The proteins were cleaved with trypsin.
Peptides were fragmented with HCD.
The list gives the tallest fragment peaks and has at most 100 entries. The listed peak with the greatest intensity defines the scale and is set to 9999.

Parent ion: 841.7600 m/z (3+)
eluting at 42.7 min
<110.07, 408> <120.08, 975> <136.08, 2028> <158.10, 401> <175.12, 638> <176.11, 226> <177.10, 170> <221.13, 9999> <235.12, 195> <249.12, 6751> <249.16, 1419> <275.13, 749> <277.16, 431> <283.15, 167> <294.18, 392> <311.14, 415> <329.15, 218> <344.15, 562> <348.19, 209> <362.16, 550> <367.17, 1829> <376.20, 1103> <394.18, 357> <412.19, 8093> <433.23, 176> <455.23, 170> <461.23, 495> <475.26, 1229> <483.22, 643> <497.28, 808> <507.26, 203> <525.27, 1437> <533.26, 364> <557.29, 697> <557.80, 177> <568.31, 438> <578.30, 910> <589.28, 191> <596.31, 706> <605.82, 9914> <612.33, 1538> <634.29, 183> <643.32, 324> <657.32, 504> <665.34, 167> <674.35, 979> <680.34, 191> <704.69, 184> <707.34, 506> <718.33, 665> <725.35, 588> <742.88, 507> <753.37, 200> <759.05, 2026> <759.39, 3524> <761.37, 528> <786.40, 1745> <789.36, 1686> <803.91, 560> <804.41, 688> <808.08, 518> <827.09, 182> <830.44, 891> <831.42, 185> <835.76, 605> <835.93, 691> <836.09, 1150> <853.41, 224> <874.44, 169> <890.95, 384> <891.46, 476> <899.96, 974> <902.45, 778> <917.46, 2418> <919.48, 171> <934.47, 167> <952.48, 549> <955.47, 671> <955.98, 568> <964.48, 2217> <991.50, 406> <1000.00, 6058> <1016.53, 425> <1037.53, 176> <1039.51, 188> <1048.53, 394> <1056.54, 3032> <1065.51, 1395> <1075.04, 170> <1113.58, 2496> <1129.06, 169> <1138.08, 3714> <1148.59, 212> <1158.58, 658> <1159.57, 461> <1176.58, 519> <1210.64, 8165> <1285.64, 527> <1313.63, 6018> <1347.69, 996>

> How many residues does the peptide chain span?
22 residues.

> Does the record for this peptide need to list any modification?
No modification to report.

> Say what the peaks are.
[(175.12, "y1"), (376.20, "y3"), (475.26, "y4"), (612.33, "y5"), (759.39, "y6"), (830.44, "y7"), (917.46, "y8"), (1016.53, "y9"), (1113.58, "y10"), (557.29, "y10++"), (1210.64, "y11"), (605.82, "y11++"), (1347.69, "y12"), (674.35, "y12++"), (742.88, "y13++"), (786.40, "y14++"), (835.93, "y15++"), (899.96, "y16++"), (964.48, "y17++"), (1000.00, "y18++"), (1056.54, "y19++"), (704.69, "y19+++"), (1138.08, "y20++"), (759.05, "y20+++"), (808.08, "y21+++"), (249.12, "b2"), (412.19, "b3"), (525.27, "b4"), (596.31, "b5"), (725.35, "b6"), (853.41, "b7"), (952.48, "b8"), (1039.51, "b9"), (1176.58, "b10"), (1313.63, "b11"), (657.32, "b11++"), (803.91, "b14++"), (665.34, "y12-H2O++"), (890.95, "y16-H2O++"), (891.46, "y16-NH3++"), (955.98, "y17-NH3++"), (991.50, "y18-NH3++"), (1129.06, "y20-H2O++"), (394.18, "b3-H2O"), (507.26, "b4-H2O"), (578.30, "b5-H2O"), (707.34, "b6-H2O"), (934.47, "b8-H2O"), (221.13, "a2"), (497.28, "a4"), (568.31, "a5"), (1285.64, "a11"), (835.76, "precursor-H2O+++"), (836.09, "precursor-NH3+++"), (235.12, "internal HP"), (249.16, "internal YI-CO"), (275.13, "internal HH"), (277.16, "internal YI"), (294.18, "internal PPV"), (311.14, "internal FY"), (329.15, "internal AEQ"), (344.15, "internal SHH-H2O"), (348.19, "internal YIA"), (362.16, "internal SHH"), (461.23, "internal VSHH"), (110.07, "imm H"), (120.08, "imm F"), (136.08, "imm Y"), (804.41, "b14++ isotope")]

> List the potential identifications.
TFYIAEQVSHHPPVSAFHVSNR (0.99)